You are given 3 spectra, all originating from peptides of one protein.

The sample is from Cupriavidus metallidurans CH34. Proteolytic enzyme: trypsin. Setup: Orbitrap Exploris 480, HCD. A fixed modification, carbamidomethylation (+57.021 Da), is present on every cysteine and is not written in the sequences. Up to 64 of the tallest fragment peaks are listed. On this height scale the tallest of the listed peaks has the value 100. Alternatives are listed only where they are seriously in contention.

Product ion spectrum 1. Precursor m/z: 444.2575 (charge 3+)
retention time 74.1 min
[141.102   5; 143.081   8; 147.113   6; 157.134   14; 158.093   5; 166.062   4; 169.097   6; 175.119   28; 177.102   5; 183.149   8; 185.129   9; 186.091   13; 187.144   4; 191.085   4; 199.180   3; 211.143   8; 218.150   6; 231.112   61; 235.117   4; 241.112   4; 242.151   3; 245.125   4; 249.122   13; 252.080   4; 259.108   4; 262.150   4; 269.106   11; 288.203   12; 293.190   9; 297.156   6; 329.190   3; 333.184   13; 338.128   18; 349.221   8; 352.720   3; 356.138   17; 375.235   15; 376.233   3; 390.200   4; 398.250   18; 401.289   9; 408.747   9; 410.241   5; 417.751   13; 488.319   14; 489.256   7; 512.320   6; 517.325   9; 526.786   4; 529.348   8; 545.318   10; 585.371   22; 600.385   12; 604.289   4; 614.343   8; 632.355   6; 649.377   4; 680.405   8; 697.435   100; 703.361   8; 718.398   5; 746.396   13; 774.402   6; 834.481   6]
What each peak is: 158.093: y1-NH3, 175.119: y1, 242.151: internal LAG, 245.125: y2-NH3, 262.150: y2, 293.190: y5^2, 375.235: y3, 398.250: b4, 488.319: y4, 517.325: a5, 545.318: b5, 585.371: y5, 614.343: b6-H2O, 632.355: b6, 718.398: a7, 746.396: b7
Sequence: RLAGFSNPLISR
Confidence: very strong
Alternatives: nothing close
Probable second peptide in the scan: EFSMHPAQLLR, 3+, precursor 443.56. Ions: 288.203: y2, 401.289: y3, 529.348: y4, 600.385: y5, 697.435: y6

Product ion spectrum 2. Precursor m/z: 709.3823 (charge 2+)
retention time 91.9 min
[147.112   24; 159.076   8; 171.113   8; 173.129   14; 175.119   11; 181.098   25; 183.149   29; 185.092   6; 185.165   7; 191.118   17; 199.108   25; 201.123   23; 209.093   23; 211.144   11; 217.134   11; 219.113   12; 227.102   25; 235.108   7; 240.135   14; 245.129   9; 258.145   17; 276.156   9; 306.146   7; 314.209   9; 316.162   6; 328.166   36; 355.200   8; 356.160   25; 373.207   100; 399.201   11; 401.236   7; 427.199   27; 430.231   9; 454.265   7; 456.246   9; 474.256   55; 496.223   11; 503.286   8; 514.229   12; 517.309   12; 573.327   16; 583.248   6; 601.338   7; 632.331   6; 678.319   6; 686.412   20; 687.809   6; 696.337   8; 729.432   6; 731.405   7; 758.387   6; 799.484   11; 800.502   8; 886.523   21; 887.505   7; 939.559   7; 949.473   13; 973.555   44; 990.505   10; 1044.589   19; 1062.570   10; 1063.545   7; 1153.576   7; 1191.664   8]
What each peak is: 147.112: y1, 159.076: internal AS, 173.129: internal SL-CO, 191.118: internal FA-CO, 199.108: a2, 201.123: internal SL, 209.093: b2-H2O, 217.134: internal PF-CO, 219.113: internal FA, 227.102: b2, 245.129: internal PF, 258.145: y2-H2O, 276.156: y2, 306.146: internal FAS, 314.209: internal SLL, 355.200: y3-H2O, 356.160: b3-H2O, 373.207: y3, 401.236: internal SSLL, 427.199: b4-H2O, 456.246: y4-H2O, 474.256: y4, 514.229: b5-H2O, 573.327: y5, 686.412: y6, 799.484: y7, 886.523: y8, 973.555: y9, 1044.589: y10, 1191.664: y11
Sequence: EPFASSLLVTPEK
Confidence: very strong
Alternatives: nothing close

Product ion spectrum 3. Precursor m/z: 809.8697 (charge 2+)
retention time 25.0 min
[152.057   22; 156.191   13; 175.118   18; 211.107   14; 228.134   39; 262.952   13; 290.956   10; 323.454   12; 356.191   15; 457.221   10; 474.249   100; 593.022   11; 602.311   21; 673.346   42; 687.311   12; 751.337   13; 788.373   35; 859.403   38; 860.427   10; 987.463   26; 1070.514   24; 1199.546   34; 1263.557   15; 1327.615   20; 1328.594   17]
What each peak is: 175.118: y1, 211.107: b2-NH3, 228.134: b2, 356.191: b3, 457.221: y4-NH3, 474.249: y4, 602.311: y5, 673.346: y6, 687.311: y12-H2O^2, 751.337: y13-H2O^2, 788.373: y7, 859.403: y8, 987.463: y9, 1199.546: y11-CH4SO, 1263.557: y11, 1327.615: y12-CH4SO
Sequence: VQQEM(ox)QADAQPAMR
Confidence: very strong
Alternatives: nothing close

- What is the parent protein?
  Outer membrane lipoprotein carrier protein LolA (lolA, Q1LF26).

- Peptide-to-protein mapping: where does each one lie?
  RLAGFSNPLISR (52-63), EPFASSLLVTPEK (80-92), VQQEMQADAQPAMR (102-115).

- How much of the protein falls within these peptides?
  Together they cover 39 out of 209 residues (19%).